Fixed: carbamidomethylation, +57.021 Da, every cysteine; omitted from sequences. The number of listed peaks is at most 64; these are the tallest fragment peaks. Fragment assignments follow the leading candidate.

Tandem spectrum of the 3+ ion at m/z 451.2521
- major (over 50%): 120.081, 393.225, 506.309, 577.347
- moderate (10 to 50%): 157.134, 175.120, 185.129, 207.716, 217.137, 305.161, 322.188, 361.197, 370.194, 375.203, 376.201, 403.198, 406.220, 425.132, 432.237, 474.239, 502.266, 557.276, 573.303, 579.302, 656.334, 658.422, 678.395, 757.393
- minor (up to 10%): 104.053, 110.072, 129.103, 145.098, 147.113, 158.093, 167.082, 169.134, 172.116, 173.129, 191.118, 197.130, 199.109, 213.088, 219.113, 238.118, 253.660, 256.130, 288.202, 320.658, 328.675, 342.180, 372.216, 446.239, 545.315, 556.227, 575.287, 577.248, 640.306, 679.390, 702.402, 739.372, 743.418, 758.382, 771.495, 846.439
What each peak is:
y1: 175.120
y2: 322.188
y3: 393.225
y4: 506.309
y4++: 253.660
y5: 577.347
y6: 678.395
b2: 197.130
b5: 502.266
b6: 573.303
b9: 846.439
y1-NH3: 158.093
y2-NH3: 305.161
y3-NH3: 376.201
b8-H2O: 757.393
a2: 169.134
internal AL-CO: 157.134
internal AL: 185.129
internal FA-CO: 191.118
internal PT: 199.109
internal FA: 219.113
internal PTG-H2O: 238.118
internal PTG: 256.130
internal PTGF: 403.198
internal PTGFA: 474.239
internal PTGFAT: 575.287
imm. F: 120.081
Top candidate: VPTGFATTALAFR
Match probability: 99%
Modified residues: none
Formula: C63H98N16O17
Share of listed intensity explained: 64%
Bond coverage: 9 of 12
Precursor neutral mass: 1350.734 Da
Stretches of unproven order: V1-P2, T3-F5

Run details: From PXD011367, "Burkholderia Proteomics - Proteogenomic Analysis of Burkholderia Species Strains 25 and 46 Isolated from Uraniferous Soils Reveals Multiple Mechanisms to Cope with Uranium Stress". This sample is of Burkholderia sp. H5.7(2011) origin. Two Burkholderia strains isolated from uranium-contaminated soil were grown in microcosms with or without uranyl nitrate to study how they cope with uranium stress. Cell proteomes from treated and untreated cultures at day 1, the time of maximum uranium depletion, were compared by label-free shotgun proteomics alongside genome sequencing. Conditions of this sample: strain: SRS-46; genome: SAMN08567954; material: cells; treatment: untreated (no uranium); dose: 0 µM uranium; time: 1 day; medium: 4 M medium with 0.04% yeast extract. The proteins underwent trypsin digestion. Note that the instrument was Q Exactive.